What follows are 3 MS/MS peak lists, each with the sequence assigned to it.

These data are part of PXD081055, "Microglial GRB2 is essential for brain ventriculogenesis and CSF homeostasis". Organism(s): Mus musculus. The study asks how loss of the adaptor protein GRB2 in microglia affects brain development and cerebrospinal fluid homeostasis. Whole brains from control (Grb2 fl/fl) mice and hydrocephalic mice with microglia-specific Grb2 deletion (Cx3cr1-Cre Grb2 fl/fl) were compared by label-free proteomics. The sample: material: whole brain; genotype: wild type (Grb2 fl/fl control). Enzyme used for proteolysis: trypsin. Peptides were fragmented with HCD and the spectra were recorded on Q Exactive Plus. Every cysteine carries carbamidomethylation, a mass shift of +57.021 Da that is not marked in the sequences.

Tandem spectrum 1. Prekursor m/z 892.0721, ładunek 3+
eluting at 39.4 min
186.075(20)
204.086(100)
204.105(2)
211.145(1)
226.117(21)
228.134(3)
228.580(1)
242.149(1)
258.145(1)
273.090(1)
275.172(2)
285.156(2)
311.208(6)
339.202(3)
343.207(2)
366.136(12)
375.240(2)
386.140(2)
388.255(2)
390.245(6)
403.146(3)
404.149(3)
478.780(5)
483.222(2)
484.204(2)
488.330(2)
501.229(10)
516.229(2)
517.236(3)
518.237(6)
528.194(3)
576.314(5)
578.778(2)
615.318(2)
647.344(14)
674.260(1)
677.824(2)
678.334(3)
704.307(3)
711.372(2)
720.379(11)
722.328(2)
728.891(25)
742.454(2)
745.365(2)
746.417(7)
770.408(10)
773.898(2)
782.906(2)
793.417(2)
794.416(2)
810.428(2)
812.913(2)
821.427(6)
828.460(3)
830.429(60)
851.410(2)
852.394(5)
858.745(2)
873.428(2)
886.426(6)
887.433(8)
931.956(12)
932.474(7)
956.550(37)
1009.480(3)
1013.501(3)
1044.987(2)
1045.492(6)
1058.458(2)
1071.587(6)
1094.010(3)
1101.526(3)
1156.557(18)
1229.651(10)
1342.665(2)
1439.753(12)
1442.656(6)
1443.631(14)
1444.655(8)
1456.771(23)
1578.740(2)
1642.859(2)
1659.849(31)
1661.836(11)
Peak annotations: 390.25 is y3, 576.31 is y5, 647.34 is y6, 746.42 is y7, 956.55 is y9, 478.78 is y9(2+), 1071.59 is y10, 1229.65 is y12, 615.32 is y12(2+), 228.13 is b2, 285.16 is b3, 501.23 is b5, 711.37 is b7, 810.43 is b8, 483.22 is b5-H2O, 484.20 is b5-NH3, 793.42 is b8-NH3, 186.08 is ox HexNAc-H2O, 204.09 is ox HexNAc, 366.14 is ox HexHexNAc, 528.19 is ox Hex2HexNAc, 728.89 is Y0(2+), 830.43 is Y1(2+), 931.96 is Y2(2+), 1094.01 is Y4(2+), 1456.77 is Y0, 1659.85 is Y1, 211.15 is internal PI, 242.15 is internal VAA, 794.42 is b8-NH3 iso1
Matches:
  LN(HexNAc2Hex5)GTDPIVAADSKR via the M+1 peak, 90%
Intensity explained: 63%
Source protein: Prolow-density lipoprotein receptor-related protein 1 (Lrp1, Q91ZX7)
Observed mass: 2673.194 Da (M+1 peak)

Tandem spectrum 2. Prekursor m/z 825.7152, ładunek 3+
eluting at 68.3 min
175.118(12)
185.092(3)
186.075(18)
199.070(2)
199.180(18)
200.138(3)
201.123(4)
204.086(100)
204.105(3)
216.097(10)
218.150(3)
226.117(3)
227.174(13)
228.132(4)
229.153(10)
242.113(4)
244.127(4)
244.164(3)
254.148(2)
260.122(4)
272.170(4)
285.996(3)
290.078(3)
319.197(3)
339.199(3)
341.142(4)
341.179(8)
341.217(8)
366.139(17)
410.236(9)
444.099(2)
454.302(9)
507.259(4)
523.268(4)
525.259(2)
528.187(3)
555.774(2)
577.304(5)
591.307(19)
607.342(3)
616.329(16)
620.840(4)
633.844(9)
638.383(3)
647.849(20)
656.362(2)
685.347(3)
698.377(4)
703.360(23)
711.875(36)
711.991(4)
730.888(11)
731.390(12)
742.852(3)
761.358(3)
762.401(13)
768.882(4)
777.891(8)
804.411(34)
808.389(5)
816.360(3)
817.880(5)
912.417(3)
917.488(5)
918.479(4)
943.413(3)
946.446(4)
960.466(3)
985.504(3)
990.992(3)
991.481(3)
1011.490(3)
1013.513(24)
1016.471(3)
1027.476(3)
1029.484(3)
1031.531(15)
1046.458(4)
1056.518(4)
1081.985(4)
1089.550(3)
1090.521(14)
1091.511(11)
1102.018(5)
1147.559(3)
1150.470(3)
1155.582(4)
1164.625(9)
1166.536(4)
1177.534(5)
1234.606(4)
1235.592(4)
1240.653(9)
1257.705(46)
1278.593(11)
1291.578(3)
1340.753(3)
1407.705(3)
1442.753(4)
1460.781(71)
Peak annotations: 218.15 is y2, 319.20 is y3, 616.33 is y6, 703.36 is y7, 804.41 is y8, 917.49 is y9, 1031.53 is y10, 227.17 is b2, 341.22 is b3, 454.30 is b4, 200.14 is y2-H2O, 201.12 is y2-NH3, 685.35 is y7-H2O, 1013.51 is y10-H2O, 507.26 is y10-H2O(2+), 199.18 is a2, 186.08 is ox HexNAc-H2O, 204.09 is ox HexNAc, 366.14 is ox HexHexNAc, 528.19 is ox Hex2HexNAc, 730.89 is Y1(2+), 1257.71 is Y0, 1460.78 is Y1, 185.09 is internal SP, 226.12 is internal ATA-H2O, 228.13 is internal LN, 244.13 is internal ATA, 731.39 is Y1(2+) iso1
Matches:
  LLN(HexNAc2Hex5)LTSPEATAK via the M+1 peak, 90%
Intensity explained: 54%
Source protein: Ectonucleoside triphosphate diphosphohydrolase 2 (Entpd2, O55026)
Observed mass: 2474.124 Da (M+1 peak)

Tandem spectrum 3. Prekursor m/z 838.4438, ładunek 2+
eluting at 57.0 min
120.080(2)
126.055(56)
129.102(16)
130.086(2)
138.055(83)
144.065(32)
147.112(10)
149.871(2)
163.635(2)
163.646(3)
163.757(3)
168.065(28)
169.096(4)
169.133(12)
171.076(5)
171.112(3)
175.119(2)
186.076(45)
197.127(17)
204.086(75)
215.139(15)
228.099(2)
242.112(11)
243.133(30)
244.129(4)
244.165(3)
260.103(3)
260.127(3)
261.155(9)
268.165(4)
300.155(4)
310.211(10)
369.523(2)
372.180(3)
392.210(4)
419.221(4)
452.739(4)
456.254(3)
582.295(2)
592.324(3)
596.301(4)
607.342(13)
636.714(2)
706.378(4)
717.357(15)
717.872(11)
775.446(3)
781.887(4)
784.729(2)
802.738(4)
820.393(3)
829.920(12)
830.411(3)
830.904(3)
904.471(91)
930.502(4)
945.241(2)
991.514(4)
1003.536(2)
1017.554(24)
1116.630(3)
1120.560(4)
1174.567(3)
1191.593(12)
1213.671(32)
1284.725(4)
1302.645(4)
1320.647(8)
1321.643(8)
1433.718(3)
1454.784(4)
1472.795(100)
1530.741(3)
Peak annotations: 147.11 is y1, 392.21 is y4, 592.32 is y6, 706.38 is y7, 904.47 is y9, 452.74 is y9(2+), 1017.55 is y10, 1116.63 is y11, 1213.67 is y12, 607.34 is y12(2+), 1284.73 is y13, 260.13 is b3, 456.25 is b5, 129.10 is y1-H2O, 130.09 is y1-NH3, 171.08 is b2-H2O, 242.11 is b3-H2O, 138.06 is ox HexNAc fragment, 144.07 is ox HexNAc fragment, 168.07 is ox HexNAc-2H2O, 186.08 is ox HexNAc-H2O, 204.09 is ox HexNAc, 1472.80 is Y0, 169.10 is internal AP, 169.13 is internal PV-CO, 197.13 is internal PV, 268.17 is internal APV, 310.21 is internal PVL
Matches:
  STAPVLPTNTVSSAK, carrying O-linked sugar of composition HexNAc1 (+203.079 Da) at an undetermined site, 90%
Observed mass: 1674.873 Da